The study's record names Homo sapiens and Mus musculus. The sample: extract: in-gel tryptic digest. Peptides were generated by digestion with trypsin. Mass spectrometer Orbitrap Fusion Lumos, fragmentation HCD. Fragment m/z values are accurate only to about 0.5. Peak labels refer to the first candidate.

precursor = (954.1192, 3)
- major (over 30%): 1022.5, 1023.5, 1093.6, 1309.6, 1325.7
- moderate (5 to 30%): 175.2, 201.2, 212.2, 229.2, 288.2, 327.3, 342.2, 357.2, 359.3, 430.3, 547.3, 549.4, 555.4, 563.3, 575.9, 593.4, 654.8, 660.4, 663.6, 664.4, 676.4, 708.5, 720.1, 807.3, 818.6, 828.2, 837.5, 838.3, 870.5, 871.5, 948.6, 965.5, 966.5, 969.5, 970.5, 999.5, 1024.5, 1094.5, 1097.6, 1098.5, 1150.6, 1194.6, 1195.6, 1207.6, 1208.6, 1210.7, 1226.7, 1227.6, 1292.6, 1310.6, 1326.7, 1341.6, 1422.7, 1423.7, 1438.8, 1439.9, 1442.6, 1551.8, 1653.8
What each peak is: {"547.3": "y4", "660.4": "y5", "807.3": "y6", "1226.7": "y10", "1341.6": "y11", "1442.6": "y12", "1653.8": "y14", "563.3": "b6", "676.4": "b7", "965.5": "b10", "1150.6": "b12", "575.9": "b12 2+", "1207.6": "b13", "201.2": "y2-NH3", "837.5": "b18-H2O 2+", "966.5": "b10 isotope", "1208.6": "b13 isotope", "1227.6": "y10 isotope"}
Proposed peptide: HTGPGILSMANAGPNTN[+0.9840]GSQFFIC[+125.0477]TAK
Probability: 85%
Next best: anything else [15%]
Formula: C124H190N34O40S2; Theoretical neutral mass: 2859.3320 Da; Error: +1.3 ppm; Share of listed intensity explained: 23%; Cleavages seen: 11 of 26; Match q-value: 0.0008; Measured neutral mass: 2859.336 Da; Order not shown by the fragments: H1-I6, S8-A10, N11-A12, P14-N15, G18-F21, C24-K27